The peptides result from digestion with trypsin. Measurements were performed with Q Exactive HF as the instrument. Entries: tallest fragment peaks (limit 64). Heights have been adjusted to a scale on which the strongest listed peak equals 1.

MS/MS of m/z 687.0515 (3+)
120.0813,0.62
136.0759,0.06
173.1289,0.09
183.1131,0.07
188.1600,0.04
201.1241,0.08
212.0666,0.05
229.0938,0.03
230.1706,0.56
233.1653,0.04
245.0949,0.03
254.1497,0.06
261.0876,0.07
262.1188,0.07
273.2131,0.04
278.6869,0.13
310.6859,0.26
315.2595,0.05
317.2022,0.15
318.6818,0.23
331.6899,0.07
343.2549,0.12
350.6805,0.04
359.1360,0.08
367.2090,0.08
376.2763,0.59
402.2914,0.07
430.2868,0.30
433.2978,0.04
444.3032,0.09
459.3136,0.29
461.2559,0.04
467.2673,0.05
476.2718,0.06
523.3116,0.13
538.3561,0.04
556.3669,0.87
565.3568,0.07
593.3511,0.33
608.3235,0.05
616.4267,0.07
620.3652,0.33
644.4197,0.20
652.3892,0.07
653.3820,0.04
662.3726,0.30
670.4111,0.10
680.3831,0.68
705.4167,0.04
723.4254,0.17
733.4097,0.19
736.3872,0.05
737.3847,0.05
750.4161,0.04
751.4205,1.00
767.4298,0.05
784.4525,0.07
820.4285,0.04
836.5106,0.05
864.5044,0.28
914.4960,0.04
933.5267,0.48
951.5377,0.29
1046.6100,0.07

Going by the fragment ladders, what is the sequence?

The precursor at m/z 687.0515, charge 3+, has a neutral mass of 2058.133 Da.

y fragments, read from the C-terminus, starting with one water and one proton (19.018):
y1 376.2763: +357.2585 = K(+229.16)
y2 523.3116: +147.0353 = M(+15.99)
y3 620.3652: +97.0536 = P
From the end of the y ladder to the whole peptide (MH+): 1438.77 = residues left unassigned

b series (read from the N-terminus; start 1.007, a proton):
b1 317.2022: +316.1949 = S with the terminal +229.16
b2 430.2868: +113.0846 = L/I
b3 593.3511: +163.0643 = Y
b4 680.3831: +87.0320 = S
b5 751.4205: +71.0374 = A
b6 864.5044: +113.0839 = L/I
b7 951.5377: +87.0333 = S

Between the cleavages of b 951.5377 and y 620.3652, by the precursor mass: 488.24 = residues left unassigned

Putting the steps together: [TMT6plex]-SLYSALS<gap 488.24>PM[Oxidation]K[TMT6plex]. This is not a full sequence. L is written for L/I.

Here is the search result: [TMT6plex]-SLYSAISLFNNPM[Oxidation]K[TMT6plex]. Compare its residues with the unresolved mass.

LFNN accounts for the 488.24 gap (calc. 488.238).
The peptide's calculated mass is 2058.123 Da.

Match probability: 0.99
Assigned peaks: 120.0813 is imm F, 136.0759 is imm Y, 173.1289 is IS-CO internal, 183.1131 is IS-H2O internal, 201.1241 is IS internal, 229.0938 is NN internal, 230.1706 is cleaved tag, 245.0949 is PM[Oxidation] internal, 262.1188 is FN internal, 278.6869 is y3-CH4SO++, 310.6859 is y3++, 317.2022 is b1+, 359.1360 is NPM[Oxidation] internal, 376.2763 is y1+, 402.2914 is a2+, 430.2868 is b2+, 459.3136 is y2-CH4SO+, 523.3116 is y2+, 556.3669 is y3-CH4SO+, 565.3568 is a3+, 593.3511 is b3+, 620.3652 is y3+, 652.3892 is a4+, 662.3726 is b4-H2O+, 670.4111 is y4-CH4SO+, 680.3831 is b4+, 723.4254 is a5+, 733.4097 is b5-H2O+, 751.4205 is b5+, 784.4525 is y5-CH4SO+, 836.5106 is a6+, 864.5044 is b6+, 933.5267 is b7-H2O+, 951.5377 is b7+, 1046.6100 is b8-H2O+